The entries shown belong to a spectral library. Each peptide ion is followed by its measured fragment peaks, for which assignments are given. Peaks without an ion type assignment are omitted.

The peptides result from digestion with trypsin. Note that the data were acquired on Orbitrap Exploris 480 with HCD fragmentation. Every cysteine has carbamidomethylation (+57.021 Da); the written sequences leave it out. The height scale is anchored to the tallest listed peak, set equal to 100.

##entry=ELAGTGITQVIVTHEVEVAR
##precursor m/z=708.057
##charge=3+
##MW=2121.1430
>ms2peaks
175.118 [51] = y1
215.139 [99] = a2
228.133 [24] = int(QV)
230.113 [41] = int(TQ)
243.133 [78] = b2
314.172 [25] = b3
702.371 [41] = y6
740.909 [72] = y13(2+)
839.430 [46] = y7
905.001 [34] = y17(2+)
940.484 [100] = y8
1039.544 [58] = y9
1152.626 [73] = y10
1251.704 [39] = y11
Reliability: confident

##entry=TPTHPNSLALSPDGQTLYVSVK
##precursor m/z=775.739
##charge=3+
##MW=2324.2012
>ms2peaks
201.122 [11] = int(SL)
213.086 [17] = int(PD)
333.211 [18] = y3
424.714 [16] = b8(2+)
432.280 [17] = y4
437.209 [17] = b4
460.228 [30] = b9(2+)
594.810 [22] = y11-H2O(2+)
595.333 [32] = y5
603.813 [68] = y11(2+)
647.333 [26] = y12(2+)
708.426 [16] = y6
809.473 [28] = y7
848.409 [13] = b8
919.456 [89] = b9
994.553 [30] = y9
1014.513 [13] = b10-H2O
1032.545 [20] = b10
1101.562 [23] = b11-H2O
1109.568 [23] = y10
1119.567 [43] = b11
1206.624 [100] = y11
Reliability: confident

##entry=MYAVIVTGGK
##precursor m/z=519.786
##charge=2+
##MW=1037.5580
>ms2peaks
129.101 [28] = y1-H2O
130.085 [12] = y1-NH3
136.074 [35] = imm(Y)
143.117 [12] = int(AV-CO)
147.111 [19] = y1
159.075 [7] = int(TG)
171.111 [15] = int(AV)
173.127 [5] = int(VT-CO)
187.106 [6] = y2-NH3
201.122 [9] = int(VT)
204.133 [6] = y2
235.108 [7] = int(YA)
261.154 [11] = y3
267.114 [100] = a2
284.194 [16] = int(AVI)
295.108 [33] = b2
362.200 [31] = y4
366.145 [23] = b3
447.256 [5] = int(YAVI)
461.269 [19] = y5
574.350 [30] = y6
673.419 [27] = y7
744.454 [72] = y8
907.517 [27] = y9
Reliability: confident

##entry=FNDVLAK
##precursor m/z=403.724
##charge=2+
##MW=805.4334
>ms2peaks
120.080 [100] = imm(F)
129.101 [6] = y1-H2O
130.085 [5] = y1-NH3
147.111 [10] = y1
185.127 [1] = int(LA)
187.106 [2] = int(DV-CO)
200.138 [2] = y2-H2O
201.121 [2] = y2-NH3
215.101 [3] = int(DV)
218.148 [15] = y2
230.075 [3] = int(ND)
234.121 [2] = a2
245.090 [4] = b2-NH3
262.115 [4] = b2
328.184 [4] = int(DVL)
329.143 [8] = int(NDV)
331.231 [11] = y3
360.114 [1] = b3-NH3
377.143 [4] = b3
430.299 [5] = y4
442.226 [2] = int(NDVL)
459.184 [1] = b4-NH3
545.324 [14] = y5
642.339 [9] = y6-NH3
659.365 [24] = y6
Reliability: confident